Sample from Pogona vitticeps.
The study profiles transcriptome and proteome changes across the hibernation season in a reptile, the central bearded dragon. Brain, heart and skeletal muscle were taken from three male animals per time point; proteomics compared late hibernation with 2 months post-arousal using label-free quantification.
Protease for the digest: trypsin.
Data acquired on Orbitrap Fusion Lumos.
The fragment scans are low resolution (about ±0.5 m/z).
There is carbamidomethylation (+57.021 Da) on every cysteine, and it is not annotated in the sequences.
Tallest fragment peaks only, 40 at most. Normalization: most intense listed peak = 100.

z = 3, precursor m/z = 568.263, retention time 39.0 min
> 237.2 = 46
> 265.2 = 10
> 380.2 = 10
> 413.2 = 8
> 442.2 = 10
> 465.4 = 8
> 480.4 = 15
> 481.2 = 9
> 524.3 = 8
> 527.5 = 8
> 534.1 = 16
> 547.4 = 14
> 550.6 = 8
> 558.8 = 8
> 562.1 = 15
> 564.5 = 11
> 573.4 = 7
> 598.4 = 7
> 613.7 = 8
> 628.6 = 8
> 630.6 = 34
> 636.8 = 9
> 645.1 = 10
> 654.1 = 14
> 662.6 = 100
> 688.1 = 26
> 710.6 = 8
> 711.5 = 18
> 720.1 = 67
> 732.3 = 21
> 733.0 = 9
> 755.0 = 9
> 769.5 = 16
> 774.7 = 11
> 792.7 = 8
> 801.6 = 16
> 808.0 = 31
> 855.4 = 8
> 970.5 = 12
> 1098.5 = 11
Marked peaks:
a2+: 237.2
b2+: 265.2
b3+: 380.2
y10+++: 442.2
y11+++: 480.4
y9++: 613.7
y10++: 662.6
y11++: 720.1
y12++: 801.6
y6+: 855.4
y7+: 970.5
y8+: 1098.5
Candidate: TYDPQKDFEEM[+15.9949]RK
Estimated confidence: 0.99
Mods: oxidation on M11
Theoretical neutral mass: 1701.7668 Da
Matched intensity: 47%
Backbone bonds with an ion: 7 of 12
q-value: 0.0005
From protein: Cytochrome c oxidase subunit 6C (COX6C, A0ABM5GCA5)
Taxon: Pogona vitticeps
Observed mass: 1701.767 Da
Residues whose order the peaks leave open: F8-K13